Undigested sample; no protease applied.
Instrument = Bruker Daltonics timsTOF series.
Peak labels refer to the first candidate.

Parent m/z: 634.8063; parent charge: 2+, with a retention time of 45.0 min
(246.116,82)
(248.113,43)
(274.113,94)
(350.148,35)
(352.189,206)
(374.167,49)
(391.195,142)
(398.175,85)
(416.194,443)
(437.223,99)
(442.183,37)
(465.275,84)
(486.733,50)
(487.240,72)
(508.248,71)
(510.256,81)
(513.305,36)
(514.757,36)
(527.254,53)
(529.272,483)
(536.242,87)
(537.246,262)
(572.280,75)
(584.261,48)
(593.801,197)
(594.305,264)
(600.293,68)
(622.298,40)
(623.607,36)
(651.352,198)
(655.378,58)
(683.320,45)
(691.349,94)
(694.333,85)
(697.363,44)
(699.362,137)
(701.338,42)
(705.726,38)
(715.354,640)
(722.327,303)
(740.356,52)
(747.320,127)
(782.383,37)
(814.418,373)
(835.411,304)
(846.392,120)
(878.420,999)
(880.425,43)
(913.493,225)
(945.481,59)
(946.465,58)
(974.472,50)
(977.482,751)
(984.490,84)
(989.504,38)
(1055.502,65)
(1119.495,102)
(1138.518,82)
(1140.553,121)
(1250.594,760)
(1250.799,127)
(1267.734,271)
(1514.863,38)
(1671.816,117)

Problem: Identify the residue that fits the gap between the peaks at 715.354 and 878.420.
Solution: The distance between the peaks is 163.066, which fits the residue mass of tyrosine (Y), 163.063.

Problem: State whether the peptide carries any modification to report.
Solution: Yes, as follows: oxidation on M8.

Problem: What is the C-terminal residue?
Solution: Leucine or isoleucine (L/I)

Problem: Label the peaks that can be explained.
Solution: 416.194: y3 +HM[Oxidation]L | 529.272: y4 +L | 715.354: y5 +W | 878.420: y6 +Y | 977.482: y7 +V | 1140.553: y8 +Y | 391.195: b3 +QYV | 465.275: y4-CH4SO | 651.352: y5-CH4SO | 814.418: y6-CH4SO | 913.493: y7-CH4SO | 274.113: b2-H2O | 374.167: b3-NH3 | 536.242: b4-H2O | 722.327: b5-H2O | 835.411: b6-H2O | 486.733: b7-H2O++ | 1119.495: b8-H2O | 350.148: int YW | 437.223: int WLH | 584.261: int WLHM[Oxidation] | 600.293: int YWLH

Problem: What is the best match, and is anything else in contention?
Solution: QYVYWLHM[Oxidation]L
P(correct): 0.95

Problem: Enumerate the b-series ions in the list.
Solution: b3.